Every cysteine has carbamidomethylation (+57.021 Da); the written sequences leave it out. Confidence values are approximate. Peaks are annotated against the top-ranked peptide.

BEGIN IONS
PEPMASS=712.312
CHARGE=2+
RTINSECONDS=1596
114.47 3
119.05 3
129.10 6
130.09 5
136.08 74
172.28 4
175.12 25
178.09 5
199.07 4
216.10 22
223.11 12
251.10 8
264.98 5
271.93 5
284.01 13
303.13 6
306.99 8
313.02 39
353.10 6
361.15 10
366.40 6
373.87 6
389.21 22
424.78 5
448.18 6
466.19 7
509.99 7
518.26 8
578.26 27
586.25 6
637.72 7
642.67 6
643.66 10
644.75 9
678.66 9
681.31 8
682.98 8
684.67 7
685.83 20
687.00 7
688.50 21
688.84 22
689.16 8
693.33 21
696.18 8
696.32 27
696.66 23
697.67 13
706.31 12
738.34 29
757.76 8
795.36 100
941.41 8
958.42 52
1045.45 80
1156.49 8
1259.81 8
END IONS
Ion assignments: 389.21 y3 +NQK | 518.26 y4 +E | 681.31 y5 +Y | 738.34 y6 +G | 795.36 y7 +G | 958.42 y8 +Y | 1045.45 y9 +S | 251.10 b2 +YS | 466.19 b4 +QS | 129.10 y1-H2O | 130.09 y1-NH3 | 941.41 y8-NH3 | 1156.49 y10-NH3 | 578.26 y10-H2O++ | 361.15 b3-H2O | 448.18 b4-H2O | 223.11 a2 | 216.10 int(SQ) | 303.13 int(SQS) | 136.08 imm. Y
Putative peptide: YSQSYGGYENQK
Probability: 99%
Close rivals: n/a
Formula: C62H86N16O23
Protein match: TATA-binding protein-associated factor 2N (TAF15, Q92804)
Taxon: Homo sapiens

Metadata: Sample: Homo sapiens. The peptide ions were fragmented by HCD.